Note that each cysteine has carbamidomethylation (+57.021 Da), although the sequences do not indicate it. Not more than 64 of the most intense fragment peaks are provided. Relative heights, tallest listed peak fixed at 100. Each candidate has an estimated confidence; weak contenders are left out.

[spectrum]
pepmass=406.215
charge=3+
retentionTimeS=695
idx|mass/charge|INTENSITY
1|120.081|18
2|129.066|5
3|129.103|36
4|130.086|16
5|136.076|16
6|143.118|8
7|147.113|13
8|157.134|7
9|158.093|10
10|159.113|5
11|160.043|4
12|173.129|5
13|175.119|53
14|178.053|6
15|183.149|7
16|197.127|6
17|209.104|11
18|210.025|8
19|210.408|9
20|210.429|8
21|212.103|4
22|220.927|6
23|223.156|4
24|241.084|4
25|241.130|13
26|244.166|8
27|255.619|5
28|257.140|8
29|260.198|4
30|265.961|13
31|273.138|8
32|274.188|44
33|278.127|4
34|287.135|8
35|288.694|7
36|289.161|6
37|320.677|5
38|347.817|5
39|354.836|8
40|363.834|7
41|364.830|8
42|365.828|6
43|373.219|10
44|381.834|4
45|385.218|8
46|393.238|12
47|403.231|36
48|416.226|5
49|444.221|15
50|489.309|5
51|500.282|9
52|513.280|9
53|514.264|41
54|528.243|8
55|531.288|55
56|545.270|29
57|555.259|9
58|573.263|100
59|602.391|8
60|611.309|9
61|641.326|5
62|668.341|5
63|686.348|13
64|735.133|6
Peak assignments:
- b2++, 158.093
- y1, 175.119
- y4-H2O++, 257.140
- b4-H2O++, 278.127
- b4++, 287.135
- a3, 416.226
- b3, 444.221
- y4-H2O, 513.280
- y4-NH3, 514.264
- y4, 531.288
- a4, 545.270
- b4-H2O, 555.259
- b4, 573.263
- b5-H2O, 668.341
- b5, 686.348
Leading candidate: WKEELLDQR - 0.75; other - 0.25
Neutral mass: 1215.623 Da

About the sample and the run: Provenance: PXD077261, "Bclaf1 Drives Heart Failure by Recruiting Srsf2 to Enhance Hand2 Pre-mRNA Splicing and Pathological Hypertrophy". Sample: Mus musculus. Sample conditions: extract: gel band, in-gel tryptic digest. The digestion used trypsin. How were the spectra acquired? On Q Exactive, using HCD.